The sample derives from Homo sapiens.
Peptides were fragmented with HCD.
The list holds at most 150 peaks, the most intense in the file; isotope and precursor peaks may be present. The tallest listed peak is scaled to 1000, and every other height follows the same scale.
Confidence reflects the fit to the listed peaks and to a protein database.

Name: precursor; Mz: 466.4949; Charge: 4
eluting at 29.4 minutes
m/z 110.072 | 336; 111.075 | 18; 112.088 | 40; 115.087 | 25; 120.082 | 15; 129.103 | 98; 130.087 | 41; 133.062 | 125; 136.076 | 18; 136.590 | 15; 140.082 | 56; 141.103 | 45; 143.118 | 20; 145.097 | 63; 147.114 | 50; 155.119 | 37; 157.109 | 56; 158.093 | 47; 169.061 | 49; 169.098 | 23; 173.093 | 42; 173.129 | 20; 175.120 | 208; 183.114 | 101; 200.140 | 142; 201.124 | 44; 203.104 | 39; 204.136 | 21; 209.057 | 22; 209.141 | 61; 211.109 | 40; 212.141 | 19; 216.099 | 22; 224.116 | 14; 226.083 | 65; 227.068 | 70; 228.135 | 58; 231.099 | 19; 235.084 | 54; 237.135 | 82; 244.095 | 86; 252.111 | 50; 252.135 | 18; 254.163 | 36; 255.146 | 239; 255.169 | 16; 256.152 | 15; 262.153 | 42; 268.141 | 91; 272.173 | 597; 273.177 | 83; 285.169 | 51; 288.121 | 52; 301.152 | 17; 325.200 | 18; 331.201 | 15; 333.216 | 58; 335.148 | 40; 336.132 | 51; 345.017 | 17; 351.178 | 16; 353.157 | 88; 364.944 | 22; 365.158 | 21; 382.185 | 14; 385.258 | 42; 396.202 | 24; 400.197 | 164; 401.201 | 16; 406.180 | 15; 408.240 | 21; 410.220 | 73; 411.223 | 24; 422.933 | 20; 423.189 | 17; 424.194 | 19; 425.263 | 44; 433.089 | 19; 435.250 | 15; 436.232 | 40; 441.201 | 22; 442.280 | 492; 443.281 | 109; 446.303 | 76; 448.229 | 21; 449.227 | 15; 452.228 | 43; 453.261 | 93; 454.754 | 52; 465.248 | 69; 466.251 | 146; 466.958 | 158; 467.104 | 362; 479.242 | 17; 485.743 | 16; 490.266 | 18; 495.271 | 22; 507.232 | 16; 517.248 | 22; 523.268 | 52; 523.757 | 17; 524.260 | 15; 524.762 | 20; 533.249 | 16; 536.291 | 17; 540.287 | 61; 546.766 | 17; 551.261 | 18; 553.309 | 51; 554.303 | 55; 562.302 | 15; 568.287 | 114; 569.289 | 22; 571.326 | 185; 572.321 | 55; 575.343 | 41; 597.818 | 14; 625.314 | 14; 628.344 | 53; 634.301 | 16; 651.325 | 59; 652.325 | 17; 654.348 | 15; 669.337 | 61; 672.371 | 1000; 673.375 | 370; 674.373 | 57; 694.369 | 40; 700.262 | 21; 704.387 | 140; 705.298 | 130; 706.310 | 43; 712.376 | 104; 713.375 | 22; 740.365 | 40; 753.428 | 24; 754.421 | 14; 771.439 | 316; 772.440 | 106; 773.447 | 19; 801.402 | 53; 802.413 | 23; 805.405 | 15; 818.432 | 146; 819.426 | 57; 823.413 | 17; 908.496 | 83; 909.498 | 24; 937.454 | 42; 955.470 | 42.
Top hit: DQRPATATNHVTEGIPR
Reliability: 0.99
Explained intensity: 63%; From protein: TRAF-type zinc finger domain-containing protein 1 (TRAFD1, O14545); Position in protein: 390-406; Species: Homo sapiens; Order taken from the database: D1-Q2, P4-A5, T8-N9
Peak annotations:
mz,ion
110.07,immonium H
111.08,immonium H isotope
112.09,immonium R-NH3
136.59,y2++
141.10,int(PA-CO)
145.10,int(AT-CO)
157.11,y1-H2O
158.09,y1-NH3
169.10,int(PA)
173.09,int(AT)
173.13,int(VT-CO)
175.12,y1
183.11,int(VT-H2O)
201.12,int(VT)
203.10,int(TE-CO)
209.14,int(HV-CO)
216.10,a2
224.12,int(NH-CO)
226.08,b2-H2O
227.07,b2-NH3
231.10,int(TE)
237.14,int(HV)
244.10,b2
252.11,int(NH)
254.16,y2-H2O
255.15,y2-NH3
255.17,y2-H2O isotope
256.15,y2-NH3 isotope
272.17,y2
273.18,y2 isotope
285.17,int(QR)
288.12,int(TEG)
325.20,int(RPA)
335.15,int(TNH-H2O)
351.18,int(NHV)
353.16,int(TNH)
382.19,b3-H2O
385.26,y3
400.20,b3
401.20,b3 isotope
424.19,int(ATNH)
442.28,y4
443.28,y4 isotope
452.23,int(TNHV)
453.26,int(QRPA)
454.75,y8++
479.24,b4-H2O
546.77,b10++
551.26,b5-NH3
553.31,y5-H2O
562.30,y10++
568.29,b5
569.29,b5 isotope
571.33,y5
597.82,y11++
651.33,b6-H2O
652.33,b6-H2O isotope
669.34,b6
672.37,y6
673.38,y6 isotope
674.37,y6 2nd isotope
753.43,y7-H2O
754.42,y7-NH3
771.44,y7
772.44,y7 isotope
773.45,y7 2nd isotope
823.41,b8-H2O
908.50,y8
909.50,y8 isotope
937.45,b9-H2O
955.47,b9